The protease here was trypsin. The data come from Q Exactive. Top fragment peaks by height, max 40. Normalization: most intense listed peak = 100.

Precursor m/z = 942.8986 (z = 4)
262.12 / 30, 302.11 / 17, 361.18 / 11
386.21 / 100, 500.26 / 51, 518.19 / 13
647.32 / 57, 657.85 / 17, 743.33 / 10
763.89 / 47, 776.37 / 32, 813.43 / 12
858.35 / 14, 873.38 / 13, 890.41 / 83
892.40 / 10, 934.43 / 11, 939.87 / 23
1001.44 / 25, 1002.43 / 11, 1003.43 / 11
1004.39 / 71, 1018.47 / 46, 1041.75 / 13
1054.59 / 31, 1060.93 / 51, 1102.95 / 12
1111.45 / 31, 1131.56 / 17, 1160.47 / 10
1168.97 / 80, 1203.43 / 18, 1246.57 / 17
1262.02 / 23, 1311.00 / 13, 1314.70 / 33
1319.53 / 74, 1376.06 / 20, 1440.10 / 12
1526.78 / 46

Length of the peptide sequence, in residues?
Residues: 31.

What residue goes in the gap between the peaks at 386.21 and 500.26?
Here the gap is 114.05, a match for asparagine (N) with its residue mass of 114.04.

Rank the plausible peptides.
DGEGRIDDDDDERENFEITDWDLQNEFNPNR
Assignment confidence: very likely

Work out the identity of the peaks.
{"y3": 386.21, "y7": 890.41, "b20++": 1168.97, "b22++": 1319.53, "b17++": 1004.39, "y5": 647.32, "y4": 500.26, "b18++": 1060.93, "y8": 1018.47, "y6": 776.37, "b19++": 1111.45, "internal NF": 262.12, "y8-NH3": 1001.44, "b21++": 1262.02, "b16++": 939.87, "b23++": 1376.06, "b11": 1203.43, "y9": 1131.56, "y10": 1246.57, "internal DW": 302.11, "b8": 858.35, "b22-NH3++": 1311.00, "y7-NH3": 873.38, "internal TDWD": 518.19, "b24++": 1440.10, "b19-NH3++": 1102.95, "b20-NH3++": 1160.47, "b7": 743.33}

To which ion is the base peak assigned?
m/z 386.21 is identified as y3, representing the last 3 residues (PNR), charge 1+.

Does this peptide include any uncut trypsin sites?
2 altogether: after R5 and R13.